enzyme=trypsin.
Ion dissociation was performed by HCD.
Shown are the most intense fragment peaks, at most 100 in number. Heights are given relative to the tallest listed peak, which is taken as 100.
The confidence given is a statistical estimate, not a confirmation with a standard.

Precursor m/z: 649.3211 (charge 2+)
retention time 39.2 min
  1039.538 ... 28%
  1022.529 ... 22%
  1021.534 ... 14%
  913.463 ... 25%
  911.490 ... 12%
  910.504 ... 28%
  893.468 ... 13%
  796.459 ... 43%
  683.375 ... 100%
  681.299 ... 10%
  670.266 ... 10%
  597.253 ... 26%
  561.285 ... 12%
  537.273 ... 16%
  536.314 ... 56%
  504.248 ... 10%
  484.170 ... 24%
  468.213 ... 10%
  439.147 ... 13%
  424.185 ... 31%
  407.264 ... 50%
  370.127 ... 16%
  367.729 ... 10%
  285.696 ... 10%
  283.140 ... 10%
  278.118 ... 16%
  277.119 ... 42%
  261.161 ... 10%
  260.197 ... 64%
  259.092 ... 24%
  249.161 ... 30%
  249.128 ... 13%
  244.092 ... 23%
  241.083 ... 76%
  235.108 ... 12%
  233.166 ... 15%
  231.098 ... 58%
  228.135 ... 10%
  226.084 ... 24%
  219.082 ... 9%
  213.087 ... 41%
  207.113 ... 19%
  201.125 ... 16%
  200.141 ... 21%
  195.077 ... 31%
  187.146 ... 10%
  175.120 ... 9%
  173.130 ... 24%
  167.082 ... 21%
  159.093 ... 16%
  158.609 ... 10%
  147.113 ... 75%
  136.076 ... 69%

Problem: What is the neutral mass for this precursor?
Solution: 1296.628 Da, from (m/z − 1.00728) × 2.

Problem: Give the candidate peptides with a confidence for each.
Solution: EEENLFEFLK, firm

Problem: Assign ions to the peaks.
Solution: y5+ = 683.38, b2-H2O+ = 241.08, y1+ = 147.11, y2+ = 260.20, a2+ = 231.10, y4+ = 536.31, y3+ = 407.26, y6+ = 796.46, internal FE = 277.12, internal FEF = 424.19, y7+ = 910.50, y8+ = 1039.54, b5-H2O+ = 597.25, b2+ = 259.09, b4-H2O+ = 484.17, internal EN-H2O = 226.08, internal EN = 244.09, y8-NH3+ = 1022.53, internal NL-CO = 200.14, internal LFEF = 537.27, b3-H2O+ = 370.13, internal LF-CO = 233.17, y8-H2O+ = 1021.53, y7-NH3+ = 893.47, internal ENLF = 504.25, internal LF = 261.16, internal NL = 228.14

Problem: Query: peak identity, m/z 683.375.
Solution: The ion observed at m/z 683.375 is y5+. It represents the last 5 residues (FEFLK), charge 1+.

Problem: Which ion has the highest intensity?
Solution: m/z 683.375 is y5+: the last 5 residues (FEFLK), charge 1+.